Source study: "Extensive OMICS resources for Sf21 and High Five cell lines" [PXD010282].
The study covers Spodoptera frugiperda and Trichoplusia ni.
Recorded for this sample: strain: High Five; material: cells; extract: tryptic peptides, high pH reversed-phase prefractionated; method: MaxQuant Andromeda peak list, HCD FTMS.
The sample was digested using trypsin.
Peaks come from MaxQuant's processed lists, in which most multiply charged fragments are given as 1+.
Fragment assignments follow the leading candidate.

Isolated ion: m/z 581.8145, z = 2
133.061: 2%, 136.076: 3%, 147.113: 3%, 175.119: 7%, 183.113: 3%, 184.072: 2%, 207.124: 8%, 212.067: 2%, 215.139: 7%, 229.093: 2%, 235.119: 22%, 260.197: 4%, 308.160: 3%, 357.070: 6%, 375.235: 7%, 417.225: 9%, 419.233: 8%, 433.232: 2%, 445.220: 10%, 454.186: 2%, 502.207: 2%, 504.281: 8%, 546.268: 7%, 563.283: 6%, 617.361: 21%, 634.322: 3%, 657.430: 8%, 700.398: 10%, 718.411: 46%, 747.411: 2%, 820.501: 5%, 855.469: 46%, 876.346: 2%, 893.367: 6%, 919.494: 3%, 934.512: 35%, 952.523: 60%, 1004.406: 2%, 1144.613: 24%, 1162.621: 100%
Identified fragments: 175.119 (y1), 183.113 (a2), 207.124 (internal-PH-CO), 215.139 (internal-TL), 235.119 (internal-PH), 308.160 (b3), 375.235 (y3), 417.225 (a4), 419.233 (y7-H2O++), 445.220 (b4), 504.281 (y4), 546.268 (b5), 617.361 (y5), 700.398 (y6-H2O), 718.411 (y6), 855.469 (y7), 934.512 (y8-H2O), 952.523 (y8), 1162.621 (parent)
Best candidate: [Gln->pyro-Glu]-QVPHTLESLR
ID confidence: 0.99
Not ruled out: -
Modifications: cyclisation to pyroglutamate on the N-terminus
Explained intensity: 82%
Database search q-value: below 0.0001
Protein match: Probable ribosome production factor 1 (LOC113494628, A0A7E5VKM8)
Position in protein: 24-33
Organism: Trichoplusia ni
Neutral mass: 1161.614 Da
Order taken from the database: Q1-V2, S8-L9